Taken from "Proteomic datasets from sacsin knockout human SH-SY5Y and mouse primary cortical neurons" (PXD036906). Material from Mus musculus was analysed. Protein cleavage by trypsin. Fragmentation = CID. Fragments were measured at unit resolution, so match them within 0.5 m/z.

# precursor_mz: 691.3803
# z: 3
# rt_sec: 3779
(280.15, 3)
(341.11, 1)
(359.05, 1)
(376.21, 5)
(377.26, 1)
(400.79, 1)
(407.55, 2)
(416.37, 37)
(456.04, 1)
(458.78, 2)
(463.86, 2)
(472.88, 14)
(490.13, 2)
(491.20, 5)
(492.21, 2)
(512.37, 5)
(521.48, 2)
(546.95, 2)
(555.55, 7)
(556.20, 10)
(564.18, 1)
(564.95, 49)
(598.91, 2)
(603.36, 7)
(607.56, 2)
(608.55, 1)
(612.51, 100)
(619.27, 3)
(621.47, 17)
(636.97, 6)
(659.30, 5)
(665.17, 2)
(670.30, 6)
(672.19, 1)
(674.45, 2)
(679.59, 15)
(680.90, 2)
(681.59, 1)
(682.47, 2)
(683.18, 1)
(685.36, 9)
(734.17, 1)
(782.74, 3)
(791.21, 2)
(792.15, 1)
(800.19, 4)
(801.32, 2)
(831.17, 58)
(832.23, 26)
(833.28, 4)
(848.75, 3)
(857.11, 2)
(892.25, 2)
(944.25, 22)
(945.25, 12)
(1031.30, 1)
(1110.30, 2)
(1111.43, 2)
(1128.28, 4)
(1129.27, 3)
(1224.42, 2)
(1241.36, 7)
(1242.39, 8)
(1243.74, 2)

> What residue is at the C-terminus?
That is lysine (K).

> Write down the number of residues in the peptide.
Number of residues: 16.

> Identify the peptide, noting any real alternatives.
(+229.16)-ALGSLEGSPSLPDQDK(+229.16)
Match confidence: very high

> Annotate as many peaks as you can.
376.21 y1+, 491.20 y2+, 619.27 y3+, 831.17 y5+, 416.37 y5++, 636.97 y10++, 800.19 b6+, 1241.36 b11+, 621.47 b11++, 848.75 b15++, 612.51 b11-H2O++, 472.88 b8++ or y6++, 564.95 y8++ or b10++, 944.25 y6+ or b8+, 685.36 precursor-H2O+++, 377.26 y1+ iso1, 492.21 y2+ iso1, 801.32 b6+ iso1, 832.23 y5+ iso1

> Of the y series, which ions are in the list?
y1, y2, y3, y5 and y10.

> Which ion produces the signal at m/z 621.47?
The peak at m/z 621.47 belongs to b11++, i.e. the first 11 residues (ALGSLEGSPSL), charge 2+.

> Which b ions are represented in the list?
b6, b11 and b15.